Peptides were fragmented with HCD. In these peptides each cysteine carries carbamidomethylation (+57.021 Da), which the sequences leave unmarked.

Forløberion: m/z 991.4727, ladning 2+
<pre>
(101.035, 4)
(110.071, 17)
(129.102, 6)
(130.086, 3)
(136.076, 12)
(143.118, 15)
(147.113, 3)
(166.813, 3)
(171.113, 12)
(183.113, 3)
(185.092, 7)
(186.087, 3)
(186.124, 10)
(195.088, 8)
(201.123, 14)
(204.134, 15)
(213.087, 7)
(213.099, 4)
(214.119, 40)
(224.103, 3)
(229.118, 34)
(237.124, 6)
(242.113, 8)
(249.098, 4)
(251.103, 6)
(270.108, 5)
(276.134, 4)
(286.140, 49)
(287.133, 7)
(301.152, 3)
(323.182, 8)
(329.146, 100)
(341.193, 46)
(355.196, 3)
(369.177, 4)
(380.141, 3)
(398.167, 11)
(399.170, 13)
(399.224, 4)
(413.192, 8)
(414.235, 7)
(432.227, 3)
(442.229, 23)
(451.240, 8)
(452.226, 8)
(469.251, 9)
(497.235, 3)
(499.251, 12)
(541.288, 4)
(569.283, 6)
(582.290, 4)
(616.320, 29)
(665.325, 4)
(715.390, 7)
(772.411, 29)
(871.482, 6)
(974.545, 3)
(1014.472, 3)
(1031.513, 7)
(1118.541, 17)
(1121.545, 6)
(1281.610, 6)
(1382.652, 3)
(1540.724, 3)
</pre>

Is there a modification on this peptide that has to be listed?
Modified: yes (carbamylation on the N-terminus).

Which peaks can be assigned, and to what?
147.11 (y1); 204.13 (y2); 341.19 (y3); 469.25 (y4); 616.32 (y5); 715.39 (y6); 772.41 (y7); 871.48 (y8); 1031.51 (y9); 1118.54 (y10); 1281.61 (y11); 1382.65 (y12); 1540.72 (y14); 101.04 (b1); 214.12 (b2); 329.15 (b3); 442.23 (b4); 499.25 (b5); 129.10 (y1-H2O); 130.09 (y1-NH3); 323.18 (y3-H2O); 451.24 (y4-H2O); 452.23 (y4-NH3); 582.29 (b6-H2O); 186.12 (a2); 301.15 (a3); 414.24 (a4); 143.12 (internal LG-CO); 171.11 (internal LG); 195.09 (internal HG); 201.12 (internal ID-CO); 229.12 (internal ID); 251.10 (internal YS); 276.13 (internal FQ); 286.14 (internal DLG); 399.22 (internal IDLG); 413.19 (internal FQH); 432.23 (internal GVFQ); 110.07 (imm(H)); 136.08 (imm(Y))

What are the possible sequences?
{"(carb)-GIDLGTTYSCVGVFQHGK": "99%"}